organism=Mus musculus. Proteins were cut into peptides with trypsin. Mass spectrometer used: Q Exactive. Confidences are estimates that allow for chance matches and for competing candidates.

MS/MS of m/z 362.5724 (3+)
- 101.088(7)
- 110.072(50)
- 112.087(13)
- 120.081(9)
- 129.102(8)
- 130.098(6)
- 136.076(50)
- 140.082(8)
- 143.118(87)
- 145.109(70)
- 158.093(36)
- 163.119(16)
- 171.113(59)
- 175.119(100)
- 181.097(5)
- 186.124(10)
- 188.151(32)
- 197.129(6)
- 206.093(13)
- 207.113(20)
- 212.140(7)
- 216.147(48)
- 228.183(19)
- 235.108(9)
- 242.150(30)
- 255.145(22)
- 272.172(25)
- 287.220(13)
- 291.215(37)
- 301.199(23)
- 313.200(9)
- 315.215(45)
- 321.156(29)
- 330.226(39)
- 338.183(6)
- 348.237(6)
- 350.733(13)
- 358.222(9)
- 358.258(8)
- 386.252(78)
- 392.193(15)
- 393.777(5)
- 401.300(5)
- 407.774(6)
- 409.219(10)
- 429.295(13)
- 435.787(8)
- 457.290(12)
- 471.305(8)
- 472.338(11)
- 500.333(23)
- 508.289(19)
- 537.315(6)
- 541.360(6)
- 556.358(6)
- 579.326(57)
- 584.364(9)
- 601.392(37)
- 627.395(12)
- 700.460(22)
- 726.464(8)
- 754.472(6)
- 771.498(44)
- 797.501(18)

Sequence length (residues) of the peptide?
Number of residues: 8.

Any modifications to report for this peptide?
Yes, it has an iTRAQ 4-plex tag on the N-terminus and an iTRAQ 4-plex tag on K6.

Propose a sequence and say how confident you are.
[+144.1021]-AVAVGK[+144.1021]PR [99%]

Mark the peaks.
R-NH3 immonium 112.087
internal-VA-CO 143.118
intact tag 145.109
y1-NH3 158.093
internal-VA 171.113
y1 175.119
a1 188.151
b1 216.147
y2-NH3 255.145
y2 272.172
a2 287.220
y4++ 301.199
b2 315.215
internal-GK[+144.1021] 330.226
y5++ 350.733
a3 358.258
b3 386.252
b6++ 407.774
internal-VGK[+144.1021] 429.295
y7++ 435.787
internal-AVGK[+144.1021] 500.333
y4-NH3 584.364
y4 601.392
y5 700.460
y6-NH3 754.472
y6 771.498

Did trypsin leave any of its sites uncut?
No.

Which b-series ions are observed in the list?
b1, b2, b3 and b6.